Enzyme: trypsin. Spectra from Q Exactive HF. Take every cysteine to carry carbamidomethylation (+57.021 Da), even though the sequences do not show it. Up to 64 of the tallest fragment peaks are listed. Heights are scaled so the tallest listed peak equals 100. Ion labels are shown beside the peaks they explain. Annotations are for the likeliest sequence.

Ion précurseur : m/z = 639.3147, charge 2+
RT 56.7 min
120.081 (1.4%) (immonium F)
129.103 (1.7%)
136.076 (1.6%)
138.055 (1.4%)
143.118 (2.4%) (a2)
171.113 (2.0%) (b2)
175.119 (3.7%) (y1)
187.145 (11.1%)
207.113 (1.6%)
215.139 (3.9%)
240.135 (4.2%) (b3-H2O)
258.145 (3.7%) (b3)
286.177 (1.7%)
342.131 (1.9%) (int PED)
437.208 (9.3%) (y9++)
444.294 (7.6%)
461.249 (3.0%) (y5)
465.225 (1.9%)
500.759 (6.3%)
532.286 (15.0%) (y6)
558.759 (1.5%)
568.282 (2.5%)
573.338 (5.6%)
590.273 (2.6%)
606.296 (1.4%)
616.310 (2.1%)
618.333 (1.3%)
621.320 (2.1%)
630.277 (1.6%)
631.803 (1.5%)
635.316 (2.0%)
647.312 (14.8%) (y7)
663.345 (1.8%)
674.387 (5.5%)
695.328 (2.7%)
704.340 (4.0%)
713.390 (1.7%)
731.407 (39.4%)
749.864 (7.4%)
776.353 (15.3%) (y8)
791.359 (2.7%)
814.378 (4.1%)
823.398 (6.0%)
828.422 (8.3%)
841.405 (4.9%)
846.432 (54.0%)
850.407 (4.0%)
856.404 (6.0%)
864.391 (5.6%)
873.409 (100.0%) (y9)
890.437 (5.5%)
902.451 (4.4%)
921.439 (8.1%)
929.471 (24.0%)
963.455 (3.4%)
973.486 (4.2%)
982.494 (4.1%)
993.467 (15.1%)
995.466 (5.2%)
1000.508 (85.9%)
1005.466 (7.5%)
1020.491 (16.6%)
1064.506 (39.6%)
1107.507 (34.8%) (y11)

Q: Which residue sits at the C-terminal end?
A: Arginine, written R.

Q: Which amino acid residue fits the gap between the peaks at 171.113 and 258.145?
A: The separation is 87.032, consistent with serine (S) at residue mass 87.032.

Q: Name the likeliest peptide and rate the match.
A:
* AVSFPEDAGASAR: confident

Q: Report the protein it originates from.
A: Trehalose-6-phosphate synthase domain-containing protein (BN1205_054550, B9QHQ6, Toxoplasma gondii), residues 197 to 209.